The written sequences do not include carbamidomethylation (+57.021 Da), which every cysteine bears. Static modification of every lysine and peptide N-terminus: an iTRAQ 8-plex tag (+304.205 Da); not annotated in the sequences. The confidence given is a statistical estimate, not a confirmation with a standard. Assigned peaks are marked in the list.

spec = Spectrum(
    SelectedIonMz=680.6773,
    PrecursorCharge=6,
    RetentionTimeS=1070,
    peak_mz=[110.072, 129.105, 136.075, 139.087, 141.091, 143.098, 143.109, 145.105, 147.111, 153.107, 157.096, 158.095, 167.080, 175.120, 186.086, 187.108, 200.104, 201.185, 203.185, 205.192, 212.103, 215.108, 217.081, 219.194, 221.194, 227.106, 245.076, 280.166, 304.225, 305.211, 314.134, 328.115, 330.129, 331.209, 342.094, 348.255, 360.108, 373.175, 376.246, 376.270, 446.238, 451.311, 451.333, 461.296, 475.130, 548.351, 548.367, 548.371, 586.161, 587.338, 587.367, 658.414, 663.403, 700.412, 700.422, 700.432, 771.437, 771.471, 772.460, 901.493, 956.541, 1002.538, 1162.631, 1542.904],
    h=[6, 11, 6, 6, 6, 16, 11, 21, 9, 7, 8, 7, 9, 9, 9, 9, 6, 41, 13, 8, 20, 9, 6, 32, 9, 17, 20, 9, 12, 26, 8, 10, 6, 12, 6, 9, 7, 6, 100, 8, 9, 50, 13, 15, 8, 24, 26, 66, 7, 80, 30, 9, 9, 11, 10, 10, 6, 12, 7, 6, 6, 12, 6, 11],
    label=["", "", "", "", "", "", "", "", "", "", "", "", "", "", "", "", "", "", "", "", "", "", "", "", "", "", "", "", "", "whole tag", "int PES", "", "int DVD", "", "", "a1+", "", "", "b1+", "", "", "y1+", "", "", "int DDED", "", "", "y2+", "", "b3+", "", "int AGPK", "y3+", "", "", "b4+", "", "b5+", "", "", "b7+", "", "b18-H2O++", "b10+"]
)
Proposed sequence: APNLANAGPKPESSSIAQDDEDVDETGVDPK (0.90)
Modified residues: only the fixed ones; Calculated mass: 4078.0747 Da; Precursor mass error: -13.3 ppm; Cleavages seen: 9 of 30; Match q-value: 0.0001; Source protein: NAC-A/B domain-containing protein (Ahy_B10g106287, A0A444XAE3); Protein's organism: Arachis hypogaea; Order not fixed by the main ion series: P2-N3, N6-A7, G8-K10, P11-V28

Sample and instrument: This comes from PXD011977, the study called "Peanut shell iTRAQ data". Organism(s): Arachis hypogaea. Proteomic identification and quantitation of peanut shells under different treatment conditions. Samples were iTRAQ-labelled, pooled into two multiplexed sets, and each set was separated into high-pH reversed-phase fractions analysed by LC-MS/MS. Recorded for this sample: run type: fraction series; material: shell; extract: high-pH reversed-phase peptide fraction; itraq channels: mixed treatment conditions. Protease: trypsin. Mass spectrometer: TripleTOF 5600.